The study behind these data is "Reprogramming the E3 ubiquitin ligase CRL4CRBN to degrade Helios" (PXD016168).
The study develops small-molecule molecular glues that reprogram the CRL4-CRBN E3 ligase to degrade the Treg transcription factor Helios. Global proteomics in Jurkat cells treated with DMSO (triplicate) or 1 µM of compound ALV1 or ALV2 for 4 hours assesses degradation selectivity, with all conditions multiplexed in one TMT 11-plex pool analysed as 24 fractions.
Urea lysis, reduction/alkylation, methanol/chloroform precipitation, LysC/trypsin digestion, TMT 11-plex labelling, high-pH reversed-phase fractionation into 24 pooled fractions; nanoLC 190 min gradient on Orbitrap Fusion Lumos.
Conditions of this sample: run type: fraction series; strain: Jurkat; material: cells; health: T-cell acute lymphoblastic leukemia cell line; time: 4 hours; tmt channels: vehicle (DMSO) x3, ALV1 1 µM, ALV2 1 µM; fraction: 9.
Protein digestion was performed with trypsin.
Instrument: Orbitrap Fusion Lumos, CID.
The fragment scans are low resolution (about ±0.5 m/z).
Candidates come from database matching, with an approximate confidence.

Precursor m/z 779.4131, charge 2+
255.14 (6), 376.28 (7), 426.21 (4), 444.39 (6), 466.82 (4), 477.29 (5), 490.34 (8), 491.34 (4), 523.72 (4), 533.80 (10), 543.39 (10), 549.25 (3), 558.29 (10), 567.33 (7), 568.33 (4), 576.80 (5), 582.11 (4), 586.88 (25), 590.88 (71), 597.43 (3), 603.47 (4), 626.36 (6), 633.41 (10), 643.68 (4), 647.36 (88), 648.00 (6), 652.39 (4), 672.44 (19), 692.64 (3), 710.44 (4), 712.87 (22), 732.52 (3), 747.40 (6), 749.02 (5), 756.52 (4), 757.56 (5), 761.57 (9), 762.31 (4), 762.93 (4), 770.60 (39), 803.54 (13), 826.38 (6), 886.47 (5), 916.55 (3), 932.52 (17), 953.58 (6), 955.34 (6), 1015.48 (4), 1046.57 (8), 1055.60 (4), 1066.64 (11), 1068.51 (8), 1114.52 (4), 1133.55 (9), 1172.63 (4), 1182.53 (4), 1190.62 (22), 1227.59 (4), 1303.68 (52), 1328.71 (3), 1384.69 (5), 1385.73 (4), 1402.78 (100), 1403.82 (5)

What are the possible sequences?
[TMT6plex]-TIVEMENSGLVH
Confidence: 99%
Other possibilities: none

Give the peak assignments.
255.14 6 y2
376.28 7 none
426.21 4 none
444.39 6 b2
466.82 4 none
477.29 5 none
490.34 8 none
491.34 4 none
523.72 4 none
533.80 10 none
543.39 10 b3
549.25 3 none
558.29 10 none
567.33 7 none
568.33 4 none
576.80 5 none
582.11 4 none
586.88 25 none
590.88 71 none
597.43 3 none
603.47 4 none
626.36 6 y6
633.41 10 none
643.68 4 none
647.36 88 none
648.00 6 none
652.39 4 none
672.44 19 b4
692.64 3 none
710.44 4 none
712.87 22 none
732.52 3 none
747.40 6 none
749.02 5 none
756.52 4 none
757.56 5 none
761.57 9 none
762.31 4 none
762.93 4 none
770.60 39 p-H2O++
803.54 13 b5
826.38 6 none
886.47 5 y8
916.55 3 none
932.52 17 b6
953.58 6 none
955.34 6 none
1015.48 4 y9
1046.57 8 b7
1055.60 4 none
1066.64 11 none
1068.51 8 none
1114.52 4 y10
1133.55 9 b8
1172.63 4 b9-H2O
1182.53 4 none
1190.62 22 b9
1227.59 4 y11
1303.68 52 b10
1328.71 3 none
1384.69 5 b11-H2O
1385.73 4 none
1402.78 100 b11
1403.82 5 b11 isotope

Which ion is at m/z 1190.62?
The ion at m/z 1190.62 is b9, corresponding to the first 9 residues (TIVEMENSG), charge 1+.

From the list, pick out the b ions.
b2, b3, b4, b5, b6, b7, b8, b9, b10 and b11.

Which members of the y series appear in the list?
y2, y6, y8, y9, y10 and y11.